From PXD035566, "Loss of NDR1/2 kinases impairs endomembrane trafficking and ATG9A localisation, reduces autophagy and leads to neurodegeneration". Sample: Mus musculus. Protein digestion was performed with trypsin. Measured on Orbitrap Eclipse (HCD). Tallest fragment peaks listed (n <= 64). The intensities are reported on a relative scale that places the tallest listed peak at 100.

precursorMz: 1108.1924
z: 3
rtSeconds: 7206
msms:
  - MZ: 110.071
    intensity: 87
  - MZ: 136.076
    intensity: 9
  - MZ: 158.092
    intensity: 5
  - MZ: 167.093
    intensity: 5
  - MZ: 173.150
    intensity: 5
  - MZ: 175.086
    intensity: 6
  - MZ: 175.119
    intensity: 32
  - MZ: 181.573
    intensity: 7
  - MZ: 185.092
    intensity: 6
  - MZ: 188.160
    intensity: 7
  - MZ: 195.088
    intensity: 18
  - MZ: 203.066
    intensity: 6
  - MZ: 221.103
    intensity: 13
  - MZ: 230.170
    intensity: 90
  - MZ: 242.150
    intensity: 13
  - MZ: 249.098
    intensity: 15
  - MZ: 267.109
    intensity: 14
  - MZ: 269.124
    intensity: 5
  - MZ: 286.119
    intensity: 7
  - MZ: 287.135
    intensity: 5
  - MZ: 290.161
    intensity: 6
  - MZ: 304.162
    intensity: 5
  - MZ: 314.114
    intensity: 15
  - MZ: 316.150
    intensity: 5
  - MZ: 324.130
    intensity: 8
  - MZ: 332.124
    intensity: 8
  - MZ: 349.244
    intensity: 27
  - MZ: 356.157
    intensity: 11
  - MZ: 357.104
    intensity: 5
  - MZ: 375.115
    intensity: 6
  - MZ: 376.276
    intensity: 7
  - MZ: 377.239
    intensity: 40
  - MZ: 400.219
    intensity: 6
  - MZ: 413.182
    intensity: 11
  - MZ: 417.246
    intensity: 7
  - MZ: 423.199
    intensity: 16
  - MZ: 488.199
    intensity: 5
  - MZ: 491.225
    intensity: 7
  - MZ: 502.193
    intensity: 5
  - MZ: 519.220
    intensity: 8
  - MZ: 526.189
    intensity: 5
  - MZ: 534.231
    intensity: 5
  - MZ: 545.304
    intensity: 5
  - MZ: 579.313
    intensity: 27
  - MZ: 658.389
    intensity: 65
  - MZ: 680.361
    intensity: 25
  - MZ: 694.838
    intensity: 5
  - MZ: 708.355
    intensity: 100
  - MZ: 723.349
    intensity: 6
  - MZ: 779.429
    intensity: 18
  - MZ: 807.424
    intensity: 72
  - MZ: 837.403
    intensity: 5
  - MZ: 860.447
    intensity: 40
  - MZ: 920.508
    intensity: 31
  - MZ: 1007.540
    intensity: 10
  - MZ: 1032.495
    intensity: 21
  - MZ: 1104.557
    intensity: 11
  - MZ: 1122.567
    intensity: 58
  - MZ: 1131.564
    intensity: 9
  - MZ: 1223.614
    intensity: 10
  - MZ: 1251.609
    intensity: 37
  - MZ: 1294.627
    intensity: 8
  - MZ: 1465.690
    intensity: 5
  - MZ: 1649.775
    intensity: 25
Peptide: (tmt)-FW(ox)EVISDEHGIDPSGNYVGDSDLQLER
Estimated confidence: high, 90%
Elemental formula: C143[13C]4H217N36[15N]O51; Monoisotopic mass: 3321.5629 Da; Precursor error: -2.3 ppm; Cleavages seen: 21 of 26; From protein: Tubulin beta-3 chain (Tubb3, Q9ERD7); Taxon: Mus musculus; Measured neutral mass: 3321.555 Da
Fragment ions: 175.119 y1, 304.162 y2, 417.246 y3, 545.304 y4, 658.389 y5, 860.447 y7, 1032.495 y9, 1131.564 y10, 1294.627 y11, 1465.690 y13, 1649.775 y15, 377.239 b1, 579.313 b2, 708.355 b3, 807.424 b4, 920.508 b5, 1007.540 b6, 1122.567 b7, 1251.609 b8, 694.838 b9++, 723.349 b10++, 837.403 b12++, 158.092 y1-NH3, 287.135 y2-NH3, 400.219 y3-NH3, 1104.557 b7-H2O, 349.244 a1, 680.361 a3, 779.429 a4, 1223.614 a8, 167.093 internal HG-CO, 185.092 internal PS, 195.088 internal HG, 203.066 internal SD, 242.150 internal LQ, 249.098 internal EH-H2O, 267.109 internal EH, 314.114 internal W(ox)E-H2O, 316.150 internal ISD, 324.130 internal EHG, 332.124 internal W(ox)E, 356.157 internal PSGN, 375.115 internal GDSD, 423.199 internal HGID, 519.220 internal PSGNY, 110.071 imm. H, 136.076 imm. Y, 230.170 tag ion